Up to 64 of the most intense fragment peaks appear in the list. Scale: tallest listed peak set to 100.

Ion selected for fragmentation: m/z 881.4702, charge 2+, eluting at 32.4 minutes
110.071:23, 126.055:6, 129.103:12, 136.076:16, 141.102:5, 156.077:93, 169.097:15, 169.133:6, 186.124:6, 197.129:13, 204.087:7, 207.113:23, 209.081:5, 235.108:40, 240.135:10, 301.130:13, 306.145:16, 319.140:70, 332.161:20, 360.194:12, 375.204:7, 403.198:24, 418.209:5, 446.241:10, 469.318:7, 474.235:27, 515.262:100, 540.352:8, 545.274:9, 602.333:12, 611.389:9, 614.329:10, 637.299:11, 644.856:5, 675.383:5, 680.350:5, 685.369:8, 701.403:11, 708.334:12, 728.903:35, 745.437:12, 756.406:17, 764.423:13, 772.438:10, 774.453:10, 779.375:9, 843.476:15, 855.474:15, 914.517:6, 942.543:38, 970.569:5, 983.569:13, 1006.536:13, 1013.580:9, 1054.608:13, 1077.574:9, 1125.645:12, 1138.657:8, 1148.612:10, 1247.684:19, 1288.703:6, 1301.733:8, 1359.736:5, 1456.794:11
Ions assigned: Imm-H at 110.071, Imm-Y at 136.076, int. AP-CO at 141.102, y1 at 156.077, int. AP at 169.097, int. VP-CO at 169.133, int. VP at 197.129, a2 at 207.113, b2 at 235.108, int. APA at 240.135, y2-H2O at 301.130, b3 at 306.145, y2 at 319.140, int. YAP at 332.161, int. PVY at 360.194, a4 at 375.204, b4 at 403.198, y3 at 418.209, a5 at 446.241, b5 at 474.235, y4 at 515.262, int. PAYAAK at 602.333, y5 at 614.329, b6 at 637.299, y12²⁺ at 644.856, y6 at 685.369, b7 at 708.334, y14²⁺ at 728.903, y7 at 756.406, y15²⁺ at 764.423, b8 at 779.375, y8 at 855.474, y9 at 983.569, b10 at 1006.536, y10 at 1054.608, b11 at 1077.574, y11 at 1125.645, b12 at 1148.612, b13 at 1247.684, y12 at 1288.703, y13 at 1359.736, y14 at 1456.794
Match: AYAPAYAAKVAAVPVYH
Confidence in the match: confident
Modifications: none | Chemical formula: C85H124N20O21 | Monoisotopic mass: 1760.9250 Da | Backbone bonds with an ion: 15 of 16 | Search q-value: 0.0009 | From protein: Cuticle protein 7-like (LOC103519424, A0A1S3DIR9) | Location: 177-193 | Taxon: Diaphorina citri | Neutral mass: 1760.926 Da | Residues whose order the peaks leave open: A1-Y2

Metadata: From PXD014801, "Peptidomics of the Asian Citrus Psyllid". organism=Diaphorina citri. Sample preparation did not include digestion with a protease. The instrument was Orbitrap Fusion Lumos.